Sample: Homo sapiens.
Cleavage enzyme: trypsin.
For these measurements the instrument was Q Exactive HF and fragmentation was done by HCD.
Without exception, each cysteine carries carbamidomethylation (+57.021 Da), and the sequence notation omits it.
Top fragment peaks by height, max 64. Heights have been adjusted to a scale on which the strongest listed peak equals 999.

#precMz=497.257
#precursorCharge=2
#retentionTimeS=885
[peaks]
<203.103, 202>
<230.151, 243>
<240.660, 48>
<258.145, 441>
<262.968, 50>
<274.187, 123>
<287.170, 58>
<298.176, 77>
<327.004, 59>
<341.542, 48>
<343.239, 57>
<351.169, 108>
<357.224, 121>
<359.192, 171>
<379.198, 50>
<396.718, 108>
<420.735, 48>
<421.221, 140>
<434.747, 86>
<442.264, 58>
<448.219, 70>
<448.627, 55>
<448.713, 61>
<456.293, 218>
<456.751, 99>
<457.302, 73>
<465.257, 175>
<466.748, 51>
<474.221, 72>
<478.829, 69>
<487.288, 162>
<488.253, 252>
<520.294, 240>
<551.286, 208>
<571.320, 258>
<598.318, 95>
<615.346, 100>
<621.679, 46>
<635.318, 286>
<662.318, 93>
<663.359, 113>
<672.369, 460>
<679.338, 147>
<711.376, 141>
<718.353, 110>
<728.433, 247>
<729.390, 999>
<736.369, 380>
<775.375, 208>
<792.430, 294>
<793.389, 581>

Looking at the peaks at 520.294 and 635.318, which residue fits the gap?
A difference of 115.024 is observed; it matches aspartate (D), residue mass 115.027.

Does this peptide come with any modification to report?
Yes; lactylation on K1 and oxidation on M6.

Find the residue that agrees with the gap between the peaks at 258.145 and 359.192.
Peak-to-peak difference 101.047; matches threonine (T), residue mass 101.048.

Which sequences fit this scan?
K[Lactyl]GTDVM[Oxidation]VR
Conf.: good

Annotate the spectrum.
729.390 = y7-CH4SO; 793.389 = y7; 672.369 = y6-CH4SO; 258.145 = b2; 736.369 = y6; 635.318 = y5; 571.320 = y5-CH4SO; 488.253 = p-H2O^2; 230.151 = a2; 520.294 = y4; 456.293 = y4-CH4SO; 775.375 = y7-H2O; 465.257 = p-CH4SO^2; 359.192 = b3; 421.221 = y3; 274.187 = y2; 357.224 = y3-CH4SO; 718.353 = y6-H2O; 474.221 = b4

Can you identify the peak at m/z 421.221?
What appears at m/z 421.221 is y3, namely the last 3 residues (MVR), charge 1+.